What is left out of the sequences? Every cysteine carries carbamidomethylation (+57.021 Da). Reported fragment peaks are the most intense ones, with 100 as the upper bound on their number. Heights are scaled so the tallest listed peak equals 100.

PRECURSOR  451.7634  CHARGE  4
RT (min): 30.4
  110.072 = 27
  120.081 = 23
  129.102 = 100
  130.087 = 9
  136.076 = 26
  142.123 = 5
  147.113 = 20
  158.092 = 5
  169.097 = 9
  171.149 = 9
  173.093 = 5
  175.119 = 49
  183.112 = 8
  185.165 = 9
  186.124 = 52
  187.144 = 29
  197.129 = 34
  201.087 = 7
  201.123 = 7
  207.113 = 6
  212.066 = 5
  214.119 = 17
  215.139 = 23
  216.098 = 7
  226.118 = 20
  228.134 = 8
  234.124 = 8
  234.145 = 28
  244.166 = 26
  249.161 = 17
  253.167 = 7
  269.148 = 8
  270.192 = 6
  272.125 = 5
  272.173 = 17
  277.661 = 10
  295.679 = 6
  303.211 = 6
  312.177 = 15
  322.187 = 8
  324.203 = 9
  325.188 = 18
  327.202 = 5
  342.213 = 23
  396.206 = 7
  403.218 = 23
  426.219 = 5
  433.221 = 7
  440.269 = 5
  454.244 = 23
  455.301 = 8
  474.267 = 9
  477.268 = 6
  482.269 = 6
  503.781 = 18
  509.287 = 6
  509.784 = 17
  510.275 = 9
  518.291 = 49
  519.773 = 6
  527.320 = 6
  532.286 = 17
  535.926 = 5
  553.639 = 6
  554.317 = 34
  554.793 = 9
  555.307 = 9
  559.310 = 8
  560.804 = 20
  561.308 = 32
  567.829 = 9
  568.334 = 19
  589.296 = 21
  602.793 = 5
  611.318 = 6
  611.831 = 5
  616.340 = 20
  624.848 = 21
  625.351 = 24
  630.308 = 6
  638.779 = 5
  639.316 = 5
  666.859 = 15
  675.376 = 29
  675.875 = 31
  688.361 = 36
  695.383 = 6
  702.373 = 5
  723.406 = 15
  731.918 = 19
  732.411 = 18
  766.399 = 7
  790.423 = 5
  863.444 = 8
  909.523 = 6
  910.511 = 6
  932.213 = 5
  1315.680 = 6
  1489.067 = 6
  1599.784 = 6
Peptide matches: {"KNVLTNVLRPDNHRK": "99%"}
Formula: C77H134N28O22
Calculated mass: 1803.0227 Da
Share of listed intensity explained: 39%
Cleavages seen: 11 of 14
Organism: Homo sapiens
Precursor neutral mass: 1803.024 Da
Annotated peaks:
y1	147.113
y2	303.211
y3	440.269
y4	554.317
y4^2	277.661
y6	766.399
y8^2	518.291
y9^2	567.829
y10^2	624.848
y11^2	675.376
y12^2	731.918
y14^3	559.310
b3	342.213
b4	455.301
y1-18	129.102
y1-17	130.087
y4-17^2	269.148
y8-18^2	509.287
y8-17^2	509.784
y10-17^2	616.340
y11-17^2	666.859
y12-17^2	723.406
b2-17	226.118
b3-18	324.203
b3-17	325.188
int(NVL)	327.202
int(LRPD)	482.269
imm(H)	110.072
y10^2 isotope	625.351
y11^2 isotope	675.875

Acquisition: The sample originates from Homo sapiens. Enzyme: trypsin. Fragmentation was carried out by HCD.